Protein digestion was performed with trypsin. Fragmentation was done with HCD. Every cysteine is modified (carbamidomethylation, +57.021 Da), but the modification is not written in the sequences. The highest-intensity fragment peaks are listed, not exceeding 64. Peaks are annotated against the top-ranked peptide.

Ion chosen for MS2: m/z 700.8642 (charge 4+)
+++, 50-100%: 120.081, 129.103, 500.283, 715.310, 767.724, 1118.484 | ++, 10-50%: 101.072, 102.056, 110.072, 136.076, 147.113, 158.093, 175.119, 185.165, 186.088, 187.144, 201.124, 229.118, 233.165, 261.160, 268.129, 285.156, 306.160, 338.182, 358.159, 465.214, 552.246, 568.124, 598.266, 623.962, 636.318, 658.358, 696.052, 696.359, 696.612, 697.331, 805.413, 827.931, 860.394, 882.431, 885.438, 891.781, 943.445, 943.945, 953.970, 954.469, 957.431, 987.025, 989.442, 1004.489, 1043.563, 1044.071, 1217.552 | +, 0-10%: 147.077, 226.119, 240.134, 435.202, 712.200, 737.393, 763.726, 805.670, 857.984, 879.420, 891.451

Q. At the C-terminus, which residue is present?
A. The residue is lysine (K).

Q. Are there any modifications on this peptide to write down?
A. Negative.

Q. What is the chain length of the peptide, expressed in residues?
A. The peptide is 24 residues long.

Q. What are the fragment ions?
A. 147.113 is y1 +K, 465.214 is y4 +GCT, 552.246 is y5 +S, 715.310 is y6 +Y, 358.159 is y6++, 957.431 is y8 +EI, 827.931 is y14++, 885.438 is y15++ +D, 953.970 is y16++ +H, 636.318 is y16+++, 1004.489 is y17++ +T, 767.724 is y20+++ +PPV, 891.451 is y23+++ +KQD, 129.103 is b2++ +KK, 500.283 is b4 +QD, 857.984 is b15++, 987.025 is b17++ +EE, 658.358 is b17+++, 1043.563 is b18++ +I, 696.052 is b18+++, 696.359 is precursor-H2O++++, 696.612 is precursor-NH3++++, 201.124 is internal VT, 229.118 is internal DL, 338.182 is internal VTH, 101.072 is Imm-Q, 102.056 is Imm-E, 110.072 is Imm-H, 136.076 is Imm-Y, 891.781 is y23+++ isotope, 954.469 is y16++ isotope, 1044.071 is b18++ isotope

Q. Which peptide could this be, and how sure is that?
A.
#1 KKQDPPVTHDLRVSLEEIYSGCTK (prob. 0.99)